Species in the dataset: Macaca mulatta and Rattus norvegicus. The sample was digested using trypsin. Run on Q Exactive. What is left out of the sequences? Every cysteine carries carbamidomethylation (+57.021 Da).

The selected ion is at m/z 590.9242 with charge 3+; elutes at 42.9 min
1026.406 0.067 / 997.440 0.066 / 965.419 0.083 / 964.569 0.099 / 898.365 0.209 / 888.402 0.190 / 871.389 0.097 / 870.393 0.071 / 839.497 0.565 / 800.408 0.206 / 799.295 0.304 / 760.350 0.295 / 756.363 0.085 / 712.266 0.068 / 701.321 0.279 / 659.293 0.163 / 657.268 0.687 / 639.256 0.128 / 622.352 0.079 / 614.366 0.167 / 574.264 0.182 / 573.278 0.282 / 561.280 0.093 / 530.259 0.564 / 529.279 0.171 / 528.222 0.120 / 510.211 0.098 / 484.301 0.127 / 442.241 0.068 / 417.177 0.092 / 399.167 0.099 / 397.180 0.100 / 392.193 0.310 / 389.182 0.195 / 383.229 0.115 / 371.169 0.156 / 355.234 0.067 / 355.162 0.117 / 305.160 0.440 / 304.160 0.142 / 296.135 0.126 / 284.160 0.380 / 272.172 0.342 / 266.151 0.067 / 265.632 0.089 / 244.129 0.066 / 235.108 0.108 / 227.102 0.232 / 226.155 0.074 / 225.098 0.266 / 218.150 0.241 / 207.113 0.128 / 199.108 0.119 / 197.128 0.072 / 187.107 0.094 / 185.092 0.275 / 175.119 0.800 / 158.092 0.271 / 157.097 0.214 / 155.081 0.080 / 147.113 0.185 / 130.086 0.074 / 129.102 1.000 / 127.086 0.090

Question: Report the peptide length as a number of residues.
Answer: The peptide has 15 residues.

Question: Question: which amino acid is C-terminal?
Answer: R = arginine.

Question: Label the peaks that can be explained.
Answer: 158.092 is y1-NH3 | 175.119 is y1 | 225.098 is b2 | 265.632 is y4²⁺ | 296.135 is b3 | 304.160 is y2 | 355.162 is internal PEQ | 397.180 is b4 | 510.211 is b5-H2O | 528.222 is b5 | 530.259 is y4 | 639.256 is b6-H2O | 657.268 is b6 | 659.293 is y5 | 760.350 is y6 | 870.393 is y7-H2O | 871.389 is y7-NH3 | 888.402 is y7

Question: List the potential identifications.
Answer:
1. SHATMEPEQTEPEQ(deam)R, 0.99